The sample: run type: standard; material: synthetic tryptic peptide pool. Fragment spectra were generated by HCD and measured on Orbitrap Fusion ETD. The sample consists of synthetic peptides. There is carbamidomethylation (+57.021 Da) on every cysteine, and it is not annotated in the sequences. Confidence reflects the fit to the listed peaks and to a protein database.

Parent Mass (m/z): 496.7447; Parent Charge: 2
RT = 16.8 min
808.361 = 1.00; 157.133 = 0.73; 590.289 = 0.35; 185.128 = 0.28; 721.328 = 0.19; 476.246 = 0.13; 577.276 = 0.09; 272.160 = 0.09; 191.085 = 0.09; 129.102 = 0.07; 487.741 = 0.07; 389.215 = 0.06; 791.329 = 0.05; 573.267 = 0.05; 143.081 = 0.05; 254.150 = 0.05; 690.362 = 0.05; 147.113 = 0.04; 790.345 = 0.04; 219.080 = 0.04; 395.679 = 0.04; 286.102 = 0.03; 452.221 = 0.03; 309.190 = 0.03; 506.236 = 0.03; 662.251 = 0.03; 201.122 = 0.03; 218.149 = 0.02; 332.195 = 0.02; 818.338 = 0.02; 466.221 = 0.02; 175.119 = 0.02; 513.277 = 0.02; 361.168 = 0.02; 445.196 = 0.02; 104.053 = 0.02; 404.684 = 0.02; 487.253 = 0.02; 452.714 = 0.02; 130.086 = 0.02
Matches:
#1 ALSMNSGNAK, probability 0.99
PTMs: none
Elemental formula: C39H69N13O15S
Intensity explained: 89%
Bonds covered: 8 of 9
Neutral mass: 991.475 Da
Stretches of unproven order: A1-L2
Annotation: y1 (147.113), y2 (218.149), y3 (332.195), y4 (389.215), y5 (476.246), y6 (590.289), y7 (721.328), y7^2 (361.168), y8 (808.361), y8^2 (404.684), b2 (185.128), b3 (272.160), y1-H2O (129.102), y1-NH3 (130.086), y2-NH3 (201.122), y6-NH3 (573.267), y8-H2O (790.345), y8-NH3 (791.329), y8-H2O^2 (395.679), y9-H2O^2 (452.221), y9-NH3^2 (452.714), b3-H2O (254.150), a2 (157.133), prec-H2O^2 (487.741), internal-SM-CO (191.085), internal-SM (219.080), immonium M (104.053)